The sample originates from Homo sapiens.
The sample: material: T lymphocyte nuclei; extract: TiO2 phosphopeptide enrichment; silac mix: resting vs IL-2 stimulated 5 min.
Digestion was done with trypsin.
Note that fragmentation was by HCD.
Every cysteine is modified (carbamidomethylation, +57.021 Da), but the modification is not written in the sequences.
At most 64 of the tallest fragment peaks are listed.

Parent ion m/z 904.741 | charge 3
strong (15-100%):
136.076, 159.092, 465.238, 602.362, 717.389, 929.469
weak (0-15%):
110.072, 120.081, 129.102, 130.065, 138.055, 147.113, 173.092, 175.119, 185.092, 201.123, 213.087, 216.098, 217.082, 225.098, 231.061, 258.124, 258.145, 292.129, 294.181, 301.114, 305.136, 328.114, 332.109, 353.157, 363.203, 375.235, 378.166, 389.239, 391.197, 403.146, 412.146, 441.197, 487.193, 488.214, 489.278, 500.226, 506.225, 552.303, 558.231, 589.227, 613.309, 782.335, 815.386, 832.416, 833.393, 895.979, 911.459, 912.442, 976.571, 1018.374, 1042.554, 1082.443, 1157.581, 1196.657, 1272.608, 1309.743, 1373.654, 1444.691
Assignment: AGYVDFEN(deam)GQWATDDIPDDLNSIR
Probability correct: 90%
Competing matches: AGYVDFENGQ(deam)WATDDIPDDLNSIR, 10%
The peaks do not settle the modification site.
Molecular formula: C118H170N30O44
Share of listed intensity explained: 81%
Protein: Double-stranded RNA-specific adenosine deaminase (ADAR, P55265)
Organism: Homo sapiens
Ion assignments, assuming the first: {"120.081": "imm. F", "136.076": "imm. Y", "159.092": "imm. W", "173.092": "internal-AT", "175.119": "y1", "185.092": "internal-PD-CO", "201.123": "internal-SI", "213.087": "internal-PD", "217.082": "internal-TD", "231.061": "internal-DD", "258.124": "internal-WA", "292.129": "b3", "301.114": "internal-N(deam)GQ", "328.114": "internal-PDD", "332.109": "internal-TDD", "363.203": "a4", "375.235": "y3", "378.166": "internal-YVD", "391.197": "b4", "403.146": "internal-ATDD", "441.197": "internal-DDIP", "465.238": "y8^2", "487.193": "internal-N(deam)GQW", "488.214": "b5-H2O", "489.278": "y4", "506.225": "b5", "602.362": "y5", "717.389": "y6", "782.335": "b7", "815.386": "y7-NH3", "832.416": "y7", "911.459": "y8-H2O", "912.442": "y8-NH3", "929.469": "y8", "1042.554": "y9", "1082.443": "b10", "1157.581": "y10", "1272.608": "y11", "1373.654": "y12", "1444.691": "y13"}